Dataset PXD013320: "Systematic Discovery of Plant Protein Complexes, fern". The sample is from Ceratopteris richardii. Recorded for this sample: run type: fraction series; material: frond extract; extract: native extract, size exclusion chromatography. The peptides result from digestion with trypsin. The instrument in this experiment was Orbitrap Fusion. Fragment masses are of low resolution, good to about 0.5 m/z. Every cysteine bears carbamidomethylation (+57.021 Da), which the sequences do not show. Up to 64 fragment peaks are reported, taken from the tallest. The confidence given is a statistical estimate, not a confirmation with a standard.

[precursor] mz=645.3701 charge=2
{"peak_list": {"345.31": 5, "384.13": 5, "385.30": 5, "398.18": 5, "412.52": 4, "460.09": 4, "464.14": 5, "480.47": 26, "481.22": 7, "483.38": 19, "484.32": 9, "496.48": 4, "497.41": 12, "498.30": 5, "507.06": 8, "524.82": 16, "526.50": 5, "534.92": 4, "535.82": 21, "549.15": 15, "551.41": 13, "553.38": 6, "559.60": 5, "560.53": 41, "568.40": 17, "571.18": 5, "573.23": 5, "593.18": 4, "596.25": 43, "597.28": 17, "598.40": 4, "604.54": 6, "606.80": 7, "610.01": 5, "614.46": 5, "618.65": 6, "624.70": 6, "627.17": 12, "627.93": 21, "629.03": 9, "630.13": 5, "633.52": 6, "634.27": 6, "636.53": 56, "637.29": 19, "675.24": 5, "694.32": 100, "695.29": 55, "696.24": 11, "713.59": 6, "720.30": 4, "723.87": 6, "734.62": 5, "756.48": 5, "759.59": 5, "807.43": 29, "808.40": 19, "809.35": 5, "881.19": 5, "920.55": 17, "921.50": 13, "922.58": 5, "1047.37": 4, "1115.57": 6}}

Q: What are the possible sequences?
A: VAAGALLPHDVAR
Match probability: 99%

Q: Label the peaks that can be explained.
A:
| m/z | ion |
|---|---|
| 345.31 | y(3) |
| 460.09 | y(4) |
| 483.38 | b(6) |
| 524.82 | y(10)²⁺ |
| 551.41 | y(11)-H2O²⁺ |
| 560.53 | y(11)²⁺ |
| 568.40 | a(7) |
| 596.25 | b(7) or y(12)²⁺ |
| 597.28 | y(5) |
| 598.40 | y(5) M+1 |
| 636.53 | prec-H2O²⁺ |
| 694.32 | y(6) |
| 695.29 | y(6) M+1 |
| 807.43 | y(7) |
| 808.40 | y(7) M+1 |
| 920.55 | y(8) |
| 1115.57 | b(12) |

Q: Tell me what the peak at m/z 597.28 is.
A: m/z 597.28, ion y(5), the last 5 residues (HDVAR), charge 1+.

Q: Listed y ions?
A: y3, y4, y5, y6, y7, y8, y10 and y11.